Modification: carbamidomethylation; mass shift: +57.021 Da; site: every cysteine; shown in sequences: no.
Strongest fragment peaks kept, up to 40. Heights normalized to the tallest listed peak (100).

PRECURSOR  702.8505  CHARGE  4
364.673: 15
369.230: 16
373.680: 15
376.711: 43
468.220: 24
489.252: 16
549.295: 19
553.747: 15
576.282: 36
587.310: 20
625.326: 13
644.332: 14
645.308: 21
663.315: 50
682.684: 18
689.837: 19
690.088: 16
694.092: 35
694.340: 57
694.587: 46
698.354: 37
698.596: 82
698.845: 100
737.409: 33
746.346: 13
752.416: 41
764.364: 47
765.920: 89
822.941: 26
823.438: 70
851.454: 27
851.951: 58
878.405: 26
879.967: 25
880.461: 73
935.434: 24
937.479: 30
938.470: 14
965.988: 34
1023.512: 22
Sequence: RASSSSSTNGNGGN[+0.9840]GGGRPPKEPATNPPR (possible) / RASSSSSTNGN[+0.9840]GGNGGGRPPKEPATNPPR (unlikely)
Protein's organism: Carnobacterium divergens | Measured neutral mass: 2807.373 Da
What each peak is, assuming the first:
mz,ion
369.230,y3
373.680,b8-H2O++
376.711,y7++
468.220,b10++
489.252,b5
549.295,y16+++
553.747,b12++
576.282,b6
587.310,y18+++
625.326,y19+++
644.332,y20+++
645.308,b7-H2O
663.315,b7
698.354,precursor-H2O++++
698.596,precursor-NH3++++
698.845,precursor-NH3++++ isotope
737.409,y14++
746.346,b8-H2O
752.416,y7
764.364,b8
765.920,y15++
823.438,y16++
851.951,y17++
878.405,b9
880.461,y18++
935.434,b10
937.479,y19++
965.988,y20++

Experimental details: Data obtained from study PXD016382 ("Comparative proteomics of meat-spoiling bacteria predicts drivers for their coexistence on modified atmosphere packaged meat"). Experimental condition: material: bacterial cells; medium: meat simulation medium; time: exponential growth phase. The proteins underwent trypsin digestion. Instrument used: Q Exactive HF-X. Fragmentation used: HCD.